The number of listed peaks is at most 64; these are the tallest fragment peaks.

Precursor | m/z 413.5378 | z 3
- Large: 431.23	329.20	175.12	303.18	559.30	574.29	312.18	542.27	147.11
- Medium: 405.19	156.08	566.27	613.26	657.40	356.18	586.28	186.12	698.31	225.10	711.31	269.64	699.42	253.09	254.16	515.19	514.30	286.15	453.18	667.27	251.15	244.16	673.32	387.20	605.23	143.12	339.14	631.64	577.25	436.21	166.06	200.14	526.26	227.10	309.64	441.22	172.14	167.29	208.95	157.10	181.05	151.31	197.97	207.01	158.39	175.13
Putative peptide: NSHNLNQQQR (0.99)
Mods: none
Molecular formula: C48H79N21O18
Bond coverage: 7 of 9
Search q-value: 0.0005
Neutral mass: 1237.592 Da
Residues whose order the peaks leave open: N1-H3
Annotated peaks: y1 = 175.12; y2 = 303.18; y3 = 431.23; y4 = 559.30; b3 = 339.14; b4 = 453.18; b5 = 566.27; y2-NH3 = 286.15; y4-NH3 = 542.27

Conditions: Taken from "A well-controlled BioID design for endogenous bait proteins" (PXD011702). Sample organism: Homo sapiens. Conditions of this sample: strain: HCT116; material: cells; treatment: doxorubicin and biotin; dose: doxorubicin 1 µM; biotin 50 µM; time: 24 h; medium: McCoy's 5A with dialyzed FBS; extract: streptavidin enrichment of biotinylated proteins. The sample was digested using trypsin. What were the spectra measured on? Q Exactive. Processing: isotope clusters collapsed and converted to charge 1; other peaks left as measured.